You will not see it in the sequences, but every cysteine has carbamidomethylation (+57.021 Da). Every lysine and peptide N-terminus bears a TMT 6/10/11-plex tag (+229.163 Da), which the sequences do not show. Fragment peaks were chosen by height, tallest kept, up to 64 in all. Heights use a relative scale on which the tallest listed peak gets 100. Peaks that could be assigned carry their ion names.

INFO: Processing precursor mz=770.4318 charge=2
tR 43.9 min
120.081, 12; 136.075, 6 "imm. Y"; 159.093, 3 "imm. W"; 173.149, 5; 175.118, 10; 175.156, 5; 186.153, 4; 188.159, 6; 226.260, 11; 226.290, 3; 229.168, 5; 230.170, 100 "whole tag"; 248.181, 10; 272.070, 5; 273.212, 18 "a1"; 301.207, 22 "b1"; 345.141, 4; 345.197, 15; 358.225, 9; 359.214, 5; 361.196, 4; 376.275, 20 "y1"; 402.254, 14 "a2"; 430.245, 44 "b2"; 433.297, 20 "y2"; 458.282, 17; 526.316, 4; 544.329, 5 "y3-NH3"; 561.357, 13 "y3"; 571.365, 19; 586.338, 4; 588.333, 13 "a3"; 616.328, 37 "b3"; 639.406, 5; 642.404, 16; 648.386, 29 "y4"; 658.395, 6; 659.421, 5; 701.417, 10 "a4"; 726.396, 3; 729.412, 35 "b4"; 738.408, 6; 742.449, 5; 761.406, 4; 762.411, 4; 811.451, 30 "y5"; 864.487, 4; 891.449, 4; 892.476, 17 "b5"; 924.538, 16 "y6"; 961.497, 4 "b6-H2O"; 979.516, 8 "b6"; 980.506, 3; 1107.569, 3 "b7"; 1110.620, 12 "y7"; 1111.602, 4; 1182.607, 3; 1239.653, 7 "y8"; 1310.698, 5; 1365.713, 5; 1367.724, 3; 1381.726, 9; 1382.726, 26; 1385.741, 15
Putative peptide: AEWLYSQGK
Est. probability: 99%
Intensity explained: 62%
Bonds covered: 8 of 8
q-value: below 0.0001
Taxon: Homo sapiens

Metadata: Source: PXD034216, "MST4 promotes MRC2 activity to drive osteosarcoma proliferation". Organism: Homo sapiens. The protein sample was treated with trypsin for digestion. Fragmentation was carried out by HCD, with Orbitrap Fusion as the instrument.